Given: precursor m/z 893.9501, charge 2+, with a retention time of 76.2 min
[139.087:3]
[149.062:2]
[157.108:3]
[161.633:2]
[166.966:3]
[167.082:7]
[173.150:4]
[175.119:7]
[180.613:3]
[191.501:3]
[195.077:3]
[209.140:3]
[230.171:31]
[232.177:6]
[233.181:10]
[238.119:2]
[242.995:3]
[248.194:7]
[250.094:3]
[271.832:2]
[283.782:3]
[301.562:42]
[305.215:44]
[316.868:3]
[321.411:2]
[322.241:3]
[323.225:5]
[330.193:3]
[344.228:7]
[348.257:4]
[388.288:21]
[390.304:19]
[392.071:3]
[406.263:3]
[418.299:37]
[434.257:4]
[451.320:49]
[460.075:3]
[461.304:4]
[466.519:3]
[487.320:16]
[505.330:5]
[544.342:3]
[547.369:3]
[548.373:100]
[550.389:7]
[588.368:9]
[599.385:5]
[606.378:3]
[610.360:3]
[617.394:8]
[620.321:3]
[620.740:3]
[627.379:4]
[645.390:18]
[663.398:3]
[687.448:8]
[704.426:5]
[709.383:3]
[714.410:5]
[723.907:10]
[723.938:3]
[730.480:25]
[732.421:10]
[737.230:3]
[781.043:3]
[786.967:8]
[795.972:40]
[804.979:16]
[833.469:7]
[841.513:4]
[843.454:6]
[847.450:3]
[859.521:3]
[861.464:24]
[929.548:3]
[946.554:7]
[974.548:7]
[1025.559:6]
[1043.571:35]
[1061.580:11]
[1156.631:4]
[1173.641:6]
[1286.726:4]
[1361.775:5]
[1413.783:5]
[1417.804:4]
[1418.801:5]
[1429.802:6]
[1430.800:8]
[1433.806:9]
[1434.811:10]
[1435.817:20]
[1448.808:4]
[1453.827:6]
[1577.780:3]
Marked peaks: 451.320 y1 | 548.373 y2 | 418.299 b1 | 505.330 b2 | 606.378 b3 | 663.398 b4 | 617.394 y3-H3PO4 | 730.480 y4-H3PO4 | 859.521 y5-H3PO4 | 487.320 b2-H2O | 588.368 b3-H2O | 645.390 b4-H2O | 732.421 b5-H3PO4 | 861.464 b6-H3PO4 | 974.548 b7-H3PO4 | 390.304 a1 | 305.215 tag ion
Top candidate: (tmtpro)-LSTGS(ph)ELS(ph)PK(tmtpro) - 75% or (tmtpro)-LST(ph)GSELS(ph)PK(tmtpro) - 20%
The site of the modification is ambiguous.
Species: Mus musculus | Precursor neutral mass: 1785.886 Da

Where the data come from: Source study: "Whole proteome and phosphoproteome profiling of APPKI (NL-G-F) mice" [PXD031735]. The analysed material came from Mus musculus. Experimental condition: material: brain. Protease: trypsin. Data were collected with HCD fragmentation on Q Exactive HF.